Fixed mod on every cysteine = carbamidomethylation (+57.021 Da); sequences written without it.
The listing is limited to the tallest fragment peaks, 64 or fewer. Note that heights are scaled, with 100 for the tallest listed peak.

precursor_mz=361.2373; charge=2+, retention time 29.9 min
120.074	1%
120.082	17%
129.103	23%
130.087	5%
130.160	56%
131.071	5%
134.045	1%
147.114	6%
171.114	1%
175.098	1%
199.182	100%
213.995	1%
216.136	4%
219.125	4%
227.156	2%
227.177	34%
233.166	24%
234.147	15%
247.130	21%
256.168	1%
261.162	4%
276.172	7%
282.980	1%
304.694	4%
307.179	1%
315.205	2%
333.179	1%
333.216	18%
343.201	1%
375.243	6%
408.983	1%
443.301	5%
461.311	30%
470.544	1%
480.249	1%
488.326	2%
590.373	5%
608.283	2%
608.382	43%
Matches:
1. LFKVSK, 99%
Modifications: none | Formula: C35H60N8O8 | Calculated mass: 720.4534 Da | Bond coverage: 5 of 5
Peak annotations: 147.114 y1+, 234.147 y2+, 333.216 y3+, 461.311 y4+, 608.382 y5+, 304.694 y5++, 261.162 b2+, 488.326 b4+, 129.103 y1-H2O+, 130.087 y1-NH3+, 216.136 y2-H2O+, 315.205 y3-H2O+, 443.301 y4-H2O+, 590.373 y5-H2O+, 233.166 a2+, 276.172 internal-FK, 375.243 internal-FKV, 120.082 imm F

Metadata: Species: Homo sapiens. The digest was prepared with trypsin. The technique used to fragment the peptides was HCD.